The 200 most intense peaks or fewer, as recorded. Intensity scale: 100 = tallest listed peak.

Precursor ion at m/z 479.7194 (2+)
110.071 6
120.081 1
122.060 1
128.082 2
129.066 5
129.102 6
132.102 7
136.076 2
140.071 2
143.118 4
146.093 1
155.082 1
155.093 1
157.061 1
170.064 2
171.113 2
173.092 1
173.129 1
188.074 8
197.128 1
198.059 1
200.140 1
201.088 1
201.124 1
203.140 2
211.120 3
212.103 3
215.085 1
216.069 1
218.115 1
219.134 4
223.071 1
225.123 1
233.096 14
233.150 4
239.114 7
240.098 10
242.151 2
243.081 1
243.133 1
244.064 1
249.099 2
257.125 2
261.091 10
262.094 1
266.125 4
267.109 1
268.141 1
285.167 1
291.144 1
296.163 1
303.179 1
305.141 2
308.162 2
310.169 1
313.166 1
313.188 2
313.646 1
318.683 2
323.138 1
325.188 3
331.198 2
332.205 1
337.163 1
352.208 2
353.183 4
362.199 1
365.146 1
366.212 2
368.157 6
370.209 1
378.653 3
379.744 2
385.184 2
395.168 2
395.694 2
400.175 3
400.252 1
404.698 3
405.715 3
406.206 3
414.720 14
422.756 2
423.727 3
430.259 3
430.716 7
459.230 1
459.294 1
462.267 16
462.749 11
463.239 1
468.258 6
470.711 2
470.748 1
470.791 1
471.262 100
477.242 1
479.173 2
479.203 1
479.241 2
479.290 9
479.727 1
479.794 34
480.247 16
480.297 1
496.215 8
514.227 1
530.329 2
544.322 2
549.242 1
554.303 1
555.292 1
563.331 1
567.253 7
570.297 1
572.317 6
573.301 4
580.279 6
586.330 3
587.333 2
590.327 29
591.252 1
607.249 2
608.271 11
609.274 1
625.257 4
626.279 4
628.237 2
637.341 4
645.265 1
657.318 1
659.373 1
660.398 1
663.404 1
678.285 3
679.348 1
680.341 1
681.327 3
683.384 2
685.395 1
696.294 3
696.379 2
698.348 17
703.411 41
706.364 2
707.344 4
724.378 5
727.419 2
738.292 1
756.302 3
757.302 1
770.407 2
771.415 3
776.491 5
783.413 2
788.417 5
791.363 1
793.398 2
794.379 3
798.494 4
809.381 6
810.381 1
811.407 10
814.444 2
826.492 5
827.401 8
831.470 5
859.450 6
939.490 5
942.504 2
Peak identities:
132.102 y1
203.140 y2
331.198 y3
468.258 y4
698.348 y6
261.091 b2
628.237 b5
756.302 b6
378.653 b6^2
313.188 y3-H2O
580.279 y5-NH3
680.341 y6-H2O
681.327 y6-NH3
809.381 y7-H2O
243.081 b2-H2O
738.292 b6-H2O
233.096 a2
470.711 precursor-H2O^2
110.071 immonium H
262.094 b2 isotope
332.205 y3 isotope
757.302 b6 isotope
810.381 y7-H2O isotope
Leading candidate: METEHQAL (almost certain)
Calculated mass: 957.4226 Da | Cleavages seen: 5 of 7 | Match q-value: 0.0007 | From protein: Tuftelin (TUFT1, Q9NNX1) | Protein positions: 239-246 | Species: Homo sapiens | Neutral mass: 957.424 Da
Likely also present: QQIQRSSL [z=2] - y2 219.134, b2 257.125, b3 370.209, y4 462.267, y5 590.327, y6 703.411, y7 831.470

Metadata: The sample material stems from Homo sapiens. Sample details: material: primary tumor tissue (colon); clinical group: colorectal adenocarcinoma; extract: HLA class I peptides (W6/32 immunoprecipitation). Was there a digestion step? No, the peptides were measured without protease treatment. MS instrument: Orbitrap Ascend.